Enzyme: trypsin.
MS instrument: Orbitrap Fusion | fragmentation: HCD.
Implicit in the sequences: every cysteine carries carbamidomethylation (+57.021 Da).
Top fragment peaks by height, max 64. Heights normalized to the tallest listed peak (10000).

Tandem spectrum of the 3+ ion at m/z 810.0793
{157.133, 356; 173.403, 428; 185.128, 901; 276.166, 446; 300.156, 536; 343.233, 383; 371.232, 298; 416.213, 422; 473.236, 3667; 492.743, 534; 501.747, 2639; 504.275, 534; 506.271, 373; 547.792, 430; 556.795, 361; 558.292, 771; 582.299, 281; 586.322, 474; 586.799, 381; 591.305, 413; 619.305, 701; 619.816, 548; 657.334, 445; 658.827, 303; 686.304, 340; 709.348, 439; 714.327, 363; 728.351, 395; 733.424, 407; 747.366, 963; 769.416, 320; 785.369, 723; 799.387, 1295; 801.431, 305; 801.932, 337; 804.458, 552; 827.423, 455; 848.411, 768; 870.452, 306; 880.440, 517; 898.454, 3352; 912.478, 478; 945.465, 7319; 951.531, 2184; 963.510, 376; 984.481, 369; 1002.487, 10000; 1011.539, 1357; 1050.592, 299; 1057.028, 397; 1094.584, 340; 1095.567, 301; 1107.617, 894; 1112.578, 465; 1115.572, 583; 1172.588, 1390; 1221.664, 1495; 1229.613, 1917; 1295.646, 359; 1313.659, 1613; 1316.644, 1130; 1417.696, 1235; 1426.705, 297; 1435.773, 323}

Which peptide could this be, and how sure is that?
#1 LALEDADAVITSGGLGPTQDDITR, probability 0.99

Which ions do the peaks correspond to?
a2 = 157.133 | b2 = 185.128 | y2 = 276.166 | y8++ = 473.236 | y9-H2O++ = 492.743 | y9++ = 501.747 | y4 = 504.275 | y10++ = 558.292 | y11++ = 586.799 | y5 = 619.305 | y13++ = 658.827 | y14++ = 709.348 | b7 = 728.351 | y6 = 747.366 | b8 = 799.387 | y7 = 848.411 | a9 = 870.452 | b9-H2O = 880.440 | b9 = 898.454 | y8 = 945.465 | y9-H2O = 984.481 | y9 = 1002.487 | b10 = 1011.539 | b11-H2O = 1094.584 | b11 = 1112.578 | y10 = 1115.572 | y11 = 1172.588 | y12 = 1229.613 | b14-H2O = 1295.646 | b14 = 1313.659 | y13 = 1316.644 | y14 = 1417.696
Apparently also in the isolation window: IADVNGVFAATFAPVK (2+, m/z 810.44): b3 = 300.156 | y3 = 343.233 | y7 = 733.424 | y8 = 804.458 | y9 = 951.531 | y11 = 1107.617 | y12 = 1221.664